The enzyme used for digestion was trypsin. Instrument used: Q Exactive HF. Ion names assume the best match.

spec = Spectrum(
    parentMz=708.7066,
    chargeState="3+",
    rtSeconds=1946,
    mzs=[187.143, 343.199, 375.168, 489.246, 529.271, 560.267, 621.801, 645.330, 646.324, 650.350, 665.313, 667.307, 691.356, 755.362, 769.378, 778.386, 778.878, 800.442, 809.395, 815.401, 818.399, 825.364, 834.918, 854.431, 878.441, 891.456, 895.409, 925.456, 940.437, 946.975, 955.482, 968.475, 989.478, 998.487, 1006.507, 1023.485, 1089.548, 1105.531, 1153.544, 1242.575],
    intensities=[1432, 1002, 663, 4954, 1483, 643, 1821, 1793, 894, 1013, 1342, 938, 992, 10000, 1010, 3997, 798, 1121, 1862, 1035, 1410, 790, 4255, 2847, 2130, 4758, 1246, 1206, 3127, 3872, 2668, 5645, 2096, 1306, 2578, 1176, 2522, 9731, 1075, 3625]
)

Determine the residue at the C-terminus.
Residue: arginine (R).

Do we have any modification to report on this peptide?
No.

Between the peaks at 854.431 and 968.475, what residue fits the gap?
The gap is 114.044, which matches asparagine (N), residue mass 114.043.

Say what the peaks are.
187.143 a2; 343.199 b3; 529.271 y5; 621.801 y11^2; 755.362 y7; 769.378 y14-18^2; 778.386 y14^2; 834.918 y15^2; 854.431 y8; 891.456 b16^2; 946.975 y17-17^2; 955.482 y17^2; 968.475 y9; 1105.531 y10; 1242.575 y11

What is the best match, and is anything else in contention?
TLQLLEALHHNVPEGEAPR (very strong)

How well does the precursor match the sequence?
Theoretical m/z = 708.7114, thus error = -6.8 ppm.

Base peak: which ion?
The peak at m/z 755.362 comes from y7, that is, the last 7 residues (PEGEAPR), charge 1+.

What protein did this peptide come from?
SAM-dependent MTase RsmB/NOP-type domain-containing protein (PPAR00522_LOCUS3653, A0A7S0URP6, Polytomella parva), residues 218 to 236.